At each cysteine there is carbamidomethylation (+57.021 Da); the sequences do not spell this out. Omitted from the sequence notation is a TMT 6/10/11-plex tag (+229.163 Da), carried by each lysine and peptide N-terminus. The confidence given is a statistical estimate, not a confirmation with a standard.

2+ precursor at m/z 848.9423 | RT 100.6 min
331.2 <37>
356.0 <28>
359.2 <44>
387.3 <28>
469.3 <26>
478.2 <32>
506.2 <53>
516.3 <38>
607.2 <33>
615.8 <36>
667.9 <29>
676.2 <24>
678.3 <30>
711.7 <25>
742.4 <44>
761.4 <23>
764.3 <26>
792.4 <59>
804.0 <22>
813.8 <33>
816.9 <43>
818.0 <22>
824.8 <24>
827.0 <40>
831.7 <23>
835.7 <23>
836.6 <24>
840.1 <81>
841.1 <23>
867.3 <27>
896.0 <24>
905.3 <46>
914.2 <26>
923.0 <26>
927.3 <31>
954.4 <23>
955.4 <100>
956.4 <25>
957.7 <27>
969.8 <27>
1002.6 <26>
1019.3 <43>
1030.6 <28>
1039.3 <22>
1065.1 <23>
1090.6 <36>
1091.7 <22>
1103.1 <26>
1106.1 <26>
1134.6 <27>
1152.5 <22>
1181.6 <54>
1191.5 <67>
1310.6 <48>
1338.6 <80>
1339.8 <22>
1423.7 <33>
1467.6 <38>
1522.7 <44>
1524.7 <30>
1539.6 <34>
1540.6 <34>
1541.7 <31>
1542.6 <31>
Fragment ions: y(3) +IVR (387.3), y(4) +E (516.3), y(6) +PE (742.4), y(7) +Y (905.3), y(8) +N (1019.3), y(9) +A (1090.6), y(10) +T (1191.5), y(11) +F (1338.6), b(1) +E (359.2), b(2) +F (506.2), b(3) +T (607.2), b(4) +A (678.3), b(5) +N (792.4), b(6) +Y (955.4), b(8) +PE (1181.6), b(9) +E (1310.6), b(10) +I (1423.7), b(11) +V (1522.7), a(1) (331.2), a(2) (478.2), a(5) (764.3), prec-H2O++ (840.1), b(6) 13C (956.4), y(9) 13C (1091.7), y(11) 13C (1339.8)
Top hit: EFTANYPEEIVR [very high, 99%]
Mods: only the fixed ones
Monoisotopic mass: 1695.8671 Da
Intensity explained: 51%
Backbone bonds with an ion: 10 of 11
Source protein: ABC-type organic anion transporter ABCA8 (ABCA8, O94911)
Position in protein: 115-126
Species: Homo sapiens
Precursor neutral mass: 1695.870 Da
Order not shown by the fragments: P7-E8

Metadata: Sample organism: Homo sapiens. Digestion protease: trypsin. Instrument used: Orbitrap Fusion. Fragmentation used: CID. The fragment scans are low resolution (about ±0.5 m/z).